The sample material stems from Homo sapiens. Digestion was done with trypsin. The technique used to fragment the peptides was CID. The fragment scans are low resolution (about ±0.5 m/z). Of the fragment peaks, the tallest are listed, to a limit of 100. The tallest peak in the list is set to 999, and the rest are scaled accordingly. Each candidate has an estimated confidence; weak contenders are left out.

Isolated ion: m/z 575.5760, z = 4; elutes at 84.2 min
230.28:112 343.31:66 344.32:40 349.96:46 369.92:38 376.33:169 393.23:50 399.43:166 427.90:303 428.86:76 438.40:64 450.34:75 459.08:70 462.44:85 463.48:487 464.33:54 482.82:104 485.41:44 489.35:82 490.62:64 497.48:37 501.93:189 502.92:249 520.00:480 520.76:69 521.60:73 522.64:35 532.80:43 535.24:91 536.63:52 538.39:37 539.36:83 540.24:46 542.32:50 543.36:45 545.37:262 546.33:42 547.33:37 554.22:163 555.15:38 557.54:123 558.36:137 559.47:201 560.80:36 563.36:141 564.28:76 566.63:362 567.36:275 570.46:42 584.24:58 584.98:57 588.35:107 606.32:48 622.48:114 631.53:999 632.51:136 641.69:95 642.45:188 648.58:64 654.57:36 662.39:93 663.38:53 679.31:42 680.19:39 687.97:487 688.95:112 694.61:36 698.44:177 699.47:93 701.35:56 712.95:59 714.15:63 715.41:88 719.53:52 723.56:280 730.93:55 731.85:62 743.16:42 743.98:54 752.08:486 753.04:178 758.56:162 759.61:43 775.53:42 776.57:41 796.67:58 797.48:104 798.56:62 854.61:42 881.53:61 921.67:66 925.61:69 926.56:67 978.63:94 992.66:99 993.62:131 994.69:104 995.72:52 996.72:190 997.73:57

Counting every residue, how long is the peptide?
It has 17 residues.

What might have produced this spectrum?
{"[+229.1629]-QVIAGVGALEQEHAQYK[+229.1629]": "almost certain"}

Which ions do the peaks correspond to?
376.33 y(1)
539.36 y(2)
502.92 y(6)++
631.53 y(8)++
687.97 y(9)++
723.56 y(10)++
482.82 y(10)+++
752.08 y(11)++
501.93 y(11)+++
570.46 b(3)
698.44 b(5)
797.48 b(6)
854.61 b(7)
427.90 b(7)++
925.61 b(8)
463.48 b(8)++
520.00 b(9)++
699.47 b(5) iso1
798.56 b(6) iso1

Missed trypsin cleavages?
None were missed.

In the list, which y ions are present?
y1, y2, y6, y8, y9, y10 and y11.

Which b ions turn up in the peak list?
b3, b5, b6, b7, b8 and b9.

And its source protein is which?
Ras GTPase-activating protein 3 (RASA3, Q14644), residues 782 to 798.